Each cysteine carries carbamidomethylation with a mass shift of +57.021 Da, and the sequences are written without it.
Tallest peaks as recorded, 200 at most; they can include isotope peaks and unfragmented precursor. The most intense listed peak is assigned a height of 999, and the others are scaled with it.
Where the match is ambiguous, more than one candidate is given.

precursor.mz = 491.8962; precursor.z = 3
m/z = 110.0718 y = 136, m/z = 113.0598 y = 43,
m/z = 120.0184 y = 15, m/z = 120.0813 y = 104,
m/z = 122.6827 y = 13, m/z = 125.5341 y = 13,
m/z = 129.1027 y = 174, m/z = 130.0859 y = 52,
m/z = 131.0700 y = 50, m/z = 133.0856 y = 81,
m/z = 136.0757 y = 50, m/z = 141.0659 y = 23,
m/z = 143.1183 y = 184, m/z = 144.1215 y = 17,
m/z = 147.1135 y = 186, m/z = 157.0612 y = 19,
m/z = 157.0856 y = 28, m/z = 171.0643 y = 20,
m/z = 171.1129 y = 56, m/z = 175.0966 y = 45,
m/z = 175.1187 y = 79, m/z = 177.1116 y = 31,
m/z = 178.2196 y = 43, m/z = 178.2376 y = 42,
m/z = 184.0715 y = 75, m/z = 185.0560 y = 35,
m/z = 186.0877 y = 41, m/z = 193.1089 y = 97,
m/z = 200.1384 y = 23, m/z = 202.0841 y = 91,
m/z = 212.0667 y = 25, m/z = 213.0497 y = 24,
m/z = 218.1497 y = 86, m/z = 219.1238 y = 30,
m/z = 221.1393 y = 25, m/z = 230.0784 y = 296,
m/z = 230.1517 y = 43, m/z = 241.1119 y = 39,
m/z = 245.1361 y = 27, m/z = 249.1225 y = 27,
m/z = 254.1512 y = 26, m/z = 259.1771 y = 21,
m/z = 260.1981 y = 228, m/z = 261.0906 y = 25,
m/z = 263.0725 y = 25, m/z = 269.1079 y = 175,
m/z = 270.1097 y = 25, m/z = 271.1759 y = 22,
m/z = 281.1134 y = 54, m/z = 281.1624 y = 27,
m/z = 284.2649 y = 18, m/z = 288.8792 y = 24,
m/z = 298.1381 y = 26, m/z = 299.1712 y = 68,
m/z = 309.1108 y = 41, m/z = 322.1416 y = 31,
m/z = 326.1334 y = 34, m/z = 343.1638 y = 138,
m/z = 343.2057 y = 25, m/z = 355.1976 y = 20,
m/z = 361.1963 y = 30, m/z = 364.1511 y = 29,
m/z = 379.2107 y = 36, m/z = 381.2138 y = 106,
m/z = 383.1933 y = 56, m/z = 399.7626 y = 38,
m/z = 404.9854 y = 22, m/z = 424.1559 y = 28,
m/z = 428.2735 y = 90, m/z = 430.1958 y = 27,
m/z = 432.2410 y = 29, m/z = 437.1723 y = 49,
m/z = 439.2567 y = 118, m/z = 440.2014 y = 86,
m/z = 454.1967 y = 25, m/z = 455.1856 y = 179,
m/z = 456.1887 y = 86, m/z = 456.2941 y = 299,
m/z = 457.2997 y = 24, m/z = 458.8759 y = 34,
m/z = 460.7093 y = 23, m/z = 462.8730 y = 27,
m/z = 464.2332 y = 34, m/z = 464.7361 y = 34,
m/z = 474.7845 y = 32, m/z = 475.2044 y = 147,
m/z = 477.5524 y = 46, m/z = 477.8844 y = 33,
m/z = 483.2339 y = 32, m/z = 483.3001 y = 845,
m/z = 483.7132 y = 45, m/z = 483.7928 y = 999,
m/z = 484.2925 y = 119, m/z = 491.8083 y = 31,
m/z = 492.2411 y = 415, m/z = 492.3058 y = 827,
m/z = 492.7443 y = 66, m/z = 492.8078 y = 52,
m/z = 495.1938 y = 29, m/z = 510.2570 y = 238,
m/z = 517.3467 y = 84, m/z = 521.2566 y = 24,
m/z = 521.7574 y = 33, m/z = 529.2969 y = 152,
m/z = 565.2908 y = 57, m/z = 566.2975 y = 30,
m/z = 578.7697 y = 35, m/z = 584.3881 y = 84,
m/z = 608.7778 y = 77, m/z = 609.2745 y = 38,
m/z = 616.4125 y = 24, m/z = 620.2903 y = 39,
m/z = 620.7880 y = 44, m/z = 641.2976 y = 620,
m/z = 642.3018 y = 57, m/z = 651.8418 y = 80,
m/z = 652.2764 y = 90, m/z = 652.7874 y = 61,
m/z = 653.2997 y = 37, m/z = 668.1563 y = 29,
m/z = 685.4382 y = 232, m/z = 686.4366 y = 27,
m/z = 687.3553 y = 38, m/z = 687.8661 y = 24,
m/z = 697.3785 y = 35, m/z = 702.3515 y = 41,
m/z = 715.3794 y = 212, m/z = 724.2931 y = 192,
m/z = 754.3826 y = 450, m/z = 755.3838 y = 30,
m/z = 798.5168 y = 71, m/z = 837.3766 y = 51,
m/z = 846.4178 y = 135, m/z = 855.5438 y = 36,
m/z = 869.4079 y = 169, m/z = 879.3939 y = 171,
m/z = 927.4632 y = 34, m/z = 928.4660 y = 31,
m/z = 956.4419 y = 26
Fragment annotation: 175.1187 (y1), 361.1963 (y2), 565.2908 (y4), 702.3515 (y5), 927.4632 (y7), 464.2332 (y7++), 521.2566 (y8++), 578.7697 (y9++), 652.2764 (y10++), 171.1129 (b2), 483.7132 (b9++), 343.1638 (y5-NH3++), 620.2903 (y10-CH4SO++), 254.1512 (b3-CH4SO), 475.2044 (b9-NH3++), 143.1183 (a2), 110.0718 (Imm-H), 120.0813 (Imm-F), 144.1215 (a2 isotope), 464.7361 (y7++ isotope), 566.2975 (y4 isotope), 620.7880 (y10-CH4SO++ isotope), 928.4660 (y7 isotope)
Assignment: AVM[Oxidation]DNPQHGFWR - 90%
PTMs: oxidation on M3; Elemental formula: C65H92N20O18S; Mass error: +3.3 ppm; Species: Mus musculus; Precursor neutral mass: 1472.667 Da; Order taken from the database: A1-V2, P6-Q7

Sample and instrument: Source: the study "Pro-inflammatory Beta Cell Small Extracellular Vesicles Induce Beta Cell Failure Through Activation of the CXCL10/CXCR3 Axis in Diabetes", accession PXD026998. organism=Mus musculus. The sample: strain: MIN6; material: small extracellular vesicles from beta cells. Enzymatic digestion was performed using trypsin. Acquisition: HCD on Orbitrap Fusion Lumos.